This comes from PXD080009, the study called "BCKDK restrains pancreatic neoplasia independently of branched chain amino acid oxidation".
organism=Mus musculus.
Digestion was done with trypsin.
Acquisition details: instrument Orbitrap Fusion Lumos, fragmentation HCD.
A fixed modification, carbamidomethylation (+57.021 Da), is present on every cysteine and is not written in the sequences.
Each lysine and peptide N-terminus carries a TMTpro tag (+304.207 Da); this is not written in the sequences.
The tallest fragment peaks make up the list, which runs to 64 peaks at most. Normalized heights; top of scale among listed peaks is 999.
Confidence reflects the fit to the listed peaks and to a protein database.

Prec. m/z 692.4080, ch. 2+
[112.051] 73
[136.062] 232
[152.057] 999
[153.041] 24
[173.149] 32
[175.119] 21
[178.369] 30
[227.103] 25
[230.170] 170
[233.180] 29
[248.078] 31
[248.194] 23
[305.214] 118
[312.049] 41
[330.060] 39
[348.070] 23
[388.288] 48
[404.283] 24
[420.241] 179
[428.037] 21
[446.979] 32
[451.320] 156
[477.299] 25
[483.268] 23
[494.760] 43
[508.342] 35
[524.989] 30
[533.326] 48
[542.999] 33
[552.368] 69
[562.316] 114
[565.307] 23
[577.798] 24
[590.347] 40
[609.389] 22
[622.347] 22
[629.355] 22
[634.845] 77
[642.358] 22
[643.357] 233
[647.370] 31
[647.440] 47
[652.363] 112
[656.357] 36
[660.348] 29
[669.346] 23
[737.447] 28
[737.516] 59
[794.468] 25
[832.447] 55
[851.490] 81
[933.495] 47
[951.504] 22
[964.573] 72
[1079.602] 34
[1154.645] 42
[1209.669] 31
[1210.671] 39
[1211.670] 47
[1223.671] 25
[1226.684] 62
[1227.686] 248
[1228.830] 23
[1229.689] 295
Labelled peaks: 451.320 y1 +K | 552.368 y2 +T | 737.447 y4 +GQ | 794.468 y5 +G | 851.490 y6 +G | 964.573 y7 +I | 420.241 b1 +D | 533.326 b2 +I | 590.347 b3 +G | 647.370 b4 +G | 832.447 b6 +GQ | 933.495 b7 +T | 629.355 b4-H2O | 305.214 whole tag
Possible peptides: {"DIGGGQTK": 0.99}
Modified residues: only the fixed ones; Chemical formula: C47[13C]14H104N12[15N]4O19; Monoisotopic mass: 1382.8015 Da; Precursor mass error: -0.0 ppm; Explained intensity: 20%; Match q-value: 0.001; Source protein: Endoplasmic reticulum chaperone BiP (Hspa5, P20029); Observed mass: 1382.801 Da; Cleavage: one end was not made by the enzyme; Residues the ladder does not order: G5-Q6